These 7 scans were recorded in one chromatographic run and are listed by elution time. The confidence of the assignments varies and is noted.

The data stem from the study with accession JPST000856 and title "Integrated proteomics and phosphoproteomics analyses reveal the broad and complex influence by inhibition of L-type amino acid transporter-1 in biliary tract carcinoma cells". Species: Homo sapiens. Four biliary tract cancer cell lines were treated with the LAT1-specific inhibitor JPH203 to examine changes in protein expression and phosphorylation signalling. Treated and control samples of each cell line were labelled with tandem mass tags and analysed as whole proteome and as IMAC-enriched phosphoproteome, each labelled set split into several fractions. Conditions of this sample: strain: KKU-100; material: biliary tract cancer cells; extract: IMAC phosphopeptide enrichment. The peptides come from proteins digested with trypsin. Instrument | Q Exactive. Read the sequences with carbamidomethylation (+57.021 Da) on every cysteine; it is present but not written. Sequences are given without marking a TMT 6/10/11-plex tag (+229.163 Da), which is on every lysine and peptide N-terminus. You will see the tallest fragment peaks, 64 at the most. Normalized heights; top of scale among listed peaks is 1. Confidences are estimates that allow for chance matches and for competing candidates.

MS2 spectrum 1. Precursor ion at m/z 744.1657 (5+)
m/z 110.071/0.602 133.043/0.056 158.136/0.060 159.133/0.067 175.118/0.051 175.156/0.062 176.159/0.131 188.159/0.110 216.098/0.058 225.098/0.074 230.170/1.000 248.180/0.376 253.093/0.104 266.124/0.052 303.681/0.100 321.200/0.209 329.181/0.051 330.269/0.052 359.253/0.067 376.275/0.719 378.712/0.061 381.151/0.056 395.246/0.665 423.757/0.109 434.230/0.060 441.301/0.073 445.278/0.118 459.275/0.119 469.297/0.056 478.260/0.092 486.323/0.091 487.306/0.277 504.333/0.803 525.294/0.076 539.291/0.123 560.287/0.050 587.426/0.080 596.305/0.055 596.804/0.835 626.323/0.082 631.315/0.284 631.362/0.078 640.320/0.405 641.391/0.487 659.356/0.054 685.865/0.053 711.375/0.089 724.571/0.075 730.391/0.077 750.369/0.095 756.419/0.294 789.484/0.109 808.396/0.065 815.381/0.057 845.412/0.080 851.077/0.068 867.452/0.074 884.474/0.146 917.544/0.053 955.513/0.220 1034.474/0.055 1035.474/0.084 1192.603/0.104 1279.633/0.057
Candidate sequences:
- KSDGACDSPSS(ph)DKENSSQIAQDHQK via the M+1 peak (0.30)
- KSDGACDSPS(ph)SDKENSSQIAQDHQK via the M+1 peak (0.30)
- KSDGACDS(ph)PSSDKENSSQIAQDHQK via the M+1 peak (0.10)
- KSDGACDSPSSDKENS(ph)SQIAQDHQK via the M+1 peak (0.10)
Precursor neutral mass: 3715.792 Da (M+1 peak)
Fragment matches under the best match: 110.071 [H immonium] | 133.043 [C(cam) immonium] | 216.098 [int. SQ] | 225.098 [int. DH-28] | 230.170 [cleaved tag] | 253.093 [int. DH] | 266.124 [int. HQ] | 321.200 [y3(2+)] | 329.181 [int. SQI] | 376.275 [y1] | 378.712 [y4(2+)] | 381.151 [int. QDH] | 395.246 [b3(2+)] | 423.757 [b4(2+)] | 434.230 [y5-17(2+)] | 459.275 [b5(2+)] | 478.260 [y6(2+)] | 486.323 [y2-18] | 487.306 [y2-17] | 504.333 [y2] | 539.291 [b6(2+)] | 587.426 [b1] | 596.804 [b7(2+)] | 631.315 [b8-18(2+)] | 640.320 [b8(2+)] | 641.391 [y3] | 685.865 [y10(2+)] | 756.419 [y4] | 789.484 [b3] | 867.452 [y5-17] | 884.474 [y5] | 917.544 [b5] | 955.513 [y6] | 1192.603 [b7] | 1279.633 [b8]

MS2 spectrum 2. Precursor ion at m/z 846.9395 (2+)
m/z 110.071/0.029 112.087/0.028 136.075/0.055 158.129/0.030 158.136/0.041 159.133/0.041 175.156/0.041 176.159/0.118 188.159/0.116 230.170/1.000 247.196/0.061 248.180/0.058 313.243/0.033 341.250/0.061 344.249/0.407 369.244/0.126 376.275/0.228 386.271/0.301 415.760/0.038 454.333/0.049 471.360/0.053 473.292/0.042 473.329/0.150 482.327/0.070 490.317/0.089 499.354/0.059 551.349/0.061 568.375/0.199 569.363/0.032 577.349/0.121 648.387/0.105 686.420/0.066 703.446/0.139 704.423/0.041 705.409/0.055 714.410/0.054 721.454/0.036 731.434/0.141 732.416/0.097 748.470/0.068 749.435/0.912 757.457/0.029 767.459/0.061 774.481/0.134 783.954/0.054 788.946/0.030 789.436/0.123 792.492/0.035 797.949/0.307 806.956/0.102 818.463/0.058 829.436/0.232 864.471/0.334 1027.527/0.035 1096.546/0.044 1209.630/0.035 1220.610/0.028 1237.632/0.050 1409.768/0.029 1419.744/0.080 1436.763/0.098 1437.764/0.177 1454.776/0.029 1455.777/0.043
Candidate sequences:
- RLSY(ph)N(deam)TASNK (0.40)
- RLS(ph)YNTASNK via the M+1 peak (0.35)
- RLSYNT(ph)ASNK via the M+1 peak (0.15)
Protein's organism: Homo sapiens; Precursor neutral mass: 1691.864 Da
Fragment matches under the best match: 112.087 [R-17 immonium] | 136.075 [Y immonium] | 230.170 [cleaved tag] | 376.275 [y1] | 386.271 [b1] | 471.360 [a2] | 473.292 [y2-17] | 482.327 [b2-17] | 490.317 [y2] | 499.354 [b2] | 568.375 [b3-18] | 569.363 [b3-17] | 577.349 [y3] | 648.387 [y4] | 749.435 [y5] | 797.949 [p-98(2+)]

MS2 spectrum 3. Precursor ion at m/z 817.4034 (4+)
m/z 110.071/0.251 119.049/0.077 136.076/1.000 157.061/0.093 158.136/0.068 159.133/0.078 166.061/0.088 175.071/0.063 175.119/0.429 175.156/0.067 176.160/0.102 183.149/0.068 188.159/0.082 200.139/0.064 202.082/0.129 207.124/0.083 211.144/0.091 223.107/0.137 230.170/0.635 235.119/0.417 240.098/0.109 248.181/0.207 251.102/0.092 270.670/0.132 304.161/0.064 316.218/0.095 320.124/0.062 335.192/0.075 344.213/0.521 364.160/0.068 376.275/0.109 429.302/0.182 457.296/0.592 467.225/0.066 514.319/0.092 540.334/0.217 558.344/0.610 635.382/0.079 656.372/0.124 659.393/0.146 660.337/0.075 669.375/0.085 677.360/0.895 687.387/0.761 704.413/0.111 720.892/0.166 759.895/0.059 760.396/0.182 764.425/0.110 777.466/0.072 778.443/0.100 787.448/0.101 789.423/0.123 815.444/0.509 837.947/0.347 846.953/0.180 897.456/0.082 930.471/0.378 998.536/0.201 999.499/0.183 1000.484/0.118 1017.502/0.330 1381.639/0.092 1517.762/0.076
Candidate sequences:
- NLTEQNSYSNIPHEGKHT(ph)PLYER via the M+1 peak (0.99)
Formula: C134[13C]8H220N37[15N]2O47P; Precursor neutral mass: 3265.584 Da (M+1 peak)
Fragment matches: 110.071 [H immonium] | 136.076 [Y immonium] | 175.119 [y1] | 183.149 [int. IP-28] | 202.082 [int. NS] | 207.124 [int. PH-28] | 211.144 [int. IP] | 223.107 [int. SY-28] | 230.170 [cleaved tag] | 235.119 [int. PH] | 251.102 [int. SY] | 304.161 [y2] | 316.218 [a1] | 344.213 [b1] | 364.160 [int. PHE] | 429.302 [a2] | 457.296 [b2] | 467.225 [y3] | 540.334 [b3-18] | 558.344 [b3] | 656.372 [y9-98(2+)] | 659.393 [a4] | 660.337 [y5-17] | 669.375 [b4-18] | 677.360 [y5] | 687.387 [b4] | 720.892 [y10-98(2+)] | 760.396 [y6-98] | 778.443 [int. PHEGK] | 787.448 [a5] | 789.423 [y11-98(2+)] | 815.444 [b5] | 837.947 [y12-98(2+)] | 897.456 [y7-98] | 999.499 [b7-17]

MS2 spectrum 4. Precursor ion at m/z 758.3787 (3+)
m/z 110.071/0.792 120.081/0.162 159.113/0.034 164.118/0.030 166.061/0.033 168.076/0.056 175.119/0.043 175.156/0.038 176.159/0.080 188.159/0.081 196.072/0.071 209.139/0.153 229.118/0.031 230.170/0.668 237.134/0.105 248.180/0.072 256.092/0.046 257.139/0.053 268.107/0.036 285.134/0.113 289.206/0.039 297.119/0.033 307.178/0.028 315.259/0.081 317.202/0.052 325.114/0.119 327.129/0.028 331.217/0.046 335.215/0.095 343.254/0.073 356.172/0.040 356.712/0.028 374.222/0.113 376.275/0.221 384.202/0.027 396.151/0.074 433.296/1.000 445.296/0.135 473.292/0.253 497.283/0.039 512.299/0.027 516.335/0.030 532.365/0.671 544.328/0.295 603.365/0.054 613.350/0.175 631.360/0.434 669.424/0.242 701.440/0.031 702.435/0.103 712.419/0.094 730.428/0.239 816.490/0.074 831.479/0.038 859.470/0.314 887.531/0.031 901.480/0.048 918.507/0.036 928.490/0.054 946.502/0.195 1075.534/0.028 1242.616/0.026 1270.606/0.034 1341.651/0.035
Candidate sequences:
- SGVASVESSS(ph)GEAFHVGK (0.70)
- SGVASVESS(ph)SGEAFHVGK (0.20)
- SGVASVES(ph)SSGEAFHVGK (0.05)
Protein's organism: Bos taurus; Precursor neutral mass: 2272.114 Da
Fragment matches under the best match: 110.071 [H immonium] | 120.081 [F immonium] | 209.139 [int. HV-28] | 229.118 [int. VE] | 230.170 [cleaved tag] | 237.134 [int. HV] | 257.139 [int. FH-28] | 285.134 [int. FH] | 289.206 [a1] | 317.202 [b1] | 335.215 [y4(2+)] | 356.172 [int. AFH] | 374.222 [b2] | 376.275 [y1] | 384.202 [int. FHV] | 433.296 [y2] | 445.296 [a3] | 473.292 [b3] | 516.335 [a4] | 532.365 [y3] | 544.328 [b4] | 603.365 [a5] | 613.350 [b5-18] | 631.360 [b5] | 669.424 [y4] | 702.435 [a6] | 712.419 [b6-18] | 730.428 [b6] | 816.490 [y5] | 831.479 [a7] | 859.470 [b7] | 887.531 [y6] | 918.507 [a8] | 928.490 [b8-18] | 946.502 [b8]

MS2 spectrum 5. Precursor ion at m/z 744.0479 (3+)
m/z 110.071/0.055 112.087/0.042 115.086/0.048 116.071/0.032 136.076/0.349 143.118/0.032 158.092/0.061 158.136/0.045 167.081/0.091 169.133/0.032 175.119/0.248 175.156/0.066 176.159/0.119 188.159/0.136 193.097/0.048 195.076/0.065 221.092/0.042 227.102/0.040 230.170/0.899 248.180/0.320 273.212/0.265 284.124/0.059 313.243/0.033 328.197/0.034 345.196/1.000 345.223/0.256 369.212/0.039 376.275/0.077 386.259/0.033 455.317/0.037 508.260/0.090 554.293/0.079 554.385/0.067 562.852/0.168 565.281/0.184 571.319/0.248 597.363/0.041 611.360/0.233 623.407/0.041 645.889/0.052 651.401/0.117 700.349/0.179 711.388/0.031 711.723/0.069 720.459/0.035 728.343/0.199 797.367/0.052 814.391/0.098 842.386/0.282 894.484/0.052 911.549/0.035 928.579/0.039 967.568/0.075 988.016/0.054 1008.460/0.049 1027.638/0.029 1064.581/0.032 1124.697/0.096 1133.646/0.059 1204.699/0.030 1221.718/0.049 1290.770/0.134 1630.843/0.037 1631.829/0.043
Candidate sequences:
- NYGYNPS(ph)PVKPEGLR via the M+1 peak (0.85)
Formula: C92[13C]8H156N23[15N]2O30P; Protein's organism: Homo sapiens; Precursor neutral mass: 2229.122 Da (M+1 peak)
Fragment matches: 112.087 [R-17 immonium] | 136.076 [Y immonium] | 158.092 [y1-17] | 175.119 [y1] | 230.170 [cleaved tag] | 284.124 [int. PEG] | 328.197 [y3-17] | 345.223 [y3] | 554.293 [y5-17] | 554.385 [int. PVK] | 562.852 [y8(2+)] | 571.319 [y5] | 597.363 [y9-98(2+)] | 645.889 [y10-98(2+)] | 894.484 [y14-98(2+)] | 911.549 [y6-17] | 928.579 [y6] | 1027.638 [y7] | 1124.697 [y8] | 1290.770 [y10-98]

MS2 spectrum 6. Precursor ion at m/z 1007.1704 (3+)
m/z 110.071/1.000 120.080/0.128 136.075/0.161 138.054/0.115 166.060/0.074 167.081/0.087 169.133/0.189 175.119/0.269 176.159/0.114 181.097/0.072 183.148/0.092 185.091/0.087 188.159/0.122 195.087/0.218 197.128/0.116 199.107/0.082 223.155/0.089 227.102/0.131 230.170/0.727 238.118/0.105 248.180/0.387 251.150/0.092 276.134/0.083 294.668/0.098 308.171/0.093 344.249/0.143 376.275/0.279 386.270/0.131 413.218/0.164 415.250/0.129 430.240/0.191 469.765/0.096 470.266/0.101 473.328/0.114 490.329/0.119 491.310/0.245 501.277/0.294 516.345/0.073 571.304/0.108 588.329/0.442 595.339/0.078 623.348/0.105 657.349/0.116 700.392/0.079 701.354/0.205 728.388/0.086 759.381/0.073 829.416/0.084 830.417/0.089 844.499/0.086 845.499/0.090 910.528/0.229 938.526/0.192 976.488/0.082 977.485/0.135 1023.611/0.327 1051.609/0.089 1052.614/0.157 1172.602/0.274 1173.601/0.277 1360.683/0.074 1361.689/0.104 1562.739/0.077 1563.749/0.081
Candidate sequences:
- RSN(deam)S(ph)APLIHGLSDTSPVFQAEAPSAR via the M+1 peak (0.90)
Formula: C124[13C]4H206N36[15N]O45P; Protein's organism: Homo sapiens; Precursor neutral mass: 3018.489 Da (M+1 peak)
Fragment matches: 110.071 [H immonium] | 120.080 [F immonium] | 167.081 [int. SP-18] | 169.133 [int. PV-28] | 175.119 [y1] | 185.091 [int. SP] | 195.087 [int. HG] | 197.128 [int. PV] | 223.155 [int. IH-28] | 230.170 [cleaved tag] | 251.150 [int. IH] | 276.134 [int. FQ] | 294.668 [b3(2+)] | 308.171 [int. IHG] | 386.270 [b1] | 430.240 [y4] | 469.765 [b7-98(2+)] | 470.266 [b7-98(2+)+i] | 501.277 [y5] | 571.304 [b3-17] | 588.329 [b3] | 623.348 [b10-98(2+)] | 657.349 [b4-98] | 701.354 [y7] | 728.388 [b5-98] | 829.416 [y8] | 830.417 [y8+i] | 938.526 [b7-98] | 976.488 [y9] | 977.485 [y9+i] | 1051.609 [b8-98] | 1052.614 [b8-98+i] | 1172.602 [y11] | 1173.601 [y11+i] | 1360.683 [y13] | 1361.689 [y13+i] | 1562.739 [y15] | 1563.749 [y15+i]

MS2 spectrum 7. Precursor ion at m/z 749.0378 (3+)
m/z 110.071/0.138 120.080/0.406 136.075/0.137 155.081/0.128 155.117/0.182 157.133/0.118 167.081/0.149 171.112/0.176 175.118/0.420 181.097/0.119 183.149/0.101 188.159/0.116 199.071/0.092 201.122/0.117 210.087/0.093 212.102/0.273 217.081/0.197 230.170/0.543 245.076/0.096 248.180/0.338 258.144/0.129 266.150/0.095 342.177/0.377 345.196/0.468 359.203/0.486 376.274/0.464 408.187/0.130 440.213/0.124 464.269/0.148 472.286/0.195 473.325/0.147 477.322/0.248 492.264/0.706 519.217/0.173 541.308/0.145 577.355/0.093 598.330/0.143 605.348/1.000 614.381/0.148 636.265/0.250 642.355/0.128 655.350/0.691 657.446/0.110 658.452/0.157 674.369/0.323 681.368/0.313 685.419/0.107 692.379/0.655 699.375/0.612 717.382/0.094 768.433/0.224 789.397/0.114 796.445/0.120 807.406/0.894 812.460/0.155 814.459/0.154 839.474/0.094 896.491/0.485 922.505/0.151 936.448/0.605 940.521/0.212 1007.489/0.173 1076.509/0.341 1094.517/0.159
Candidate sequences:
- DFLSN(deam)EAS(ph)LGAIGTSLPSR (0.90)
Formula: C91[13C]4H155N23[15N]O36P; Protein's organism: Homo sapiens; Precursor neutral mass: 2244.092 Da
Fragment matches: 120.080 [F immonium] | 171.112 [int. LG] | 175.118 [y1] | 201.122 [int. LS] | 217.081 [int. N(deam)E-28] | 230.170 [cleaved tag] | 245.076 [int. N(deam)E] | 342.177 [y3-17] | 345.196 [b1] | 359.203 [y3] | 464.269 [a2] | 472.286 [y4] | 492.264 [b2] | 541.308 [y5-18] | 577.355 [a3] | 605.348 [b3] | 642.355 [y6-18] | 674.369 [b4-18] | 692.379 [b4] | 699.375 [y7-18] | 717.382 [y7] | 789.397 [b5-18] | 807.406 [b5] | 812.460 [y8-18] | 936.448 [b6] | 940.521 [y10-18] | 1007.489 [b7] | 1076.509 [b8-98]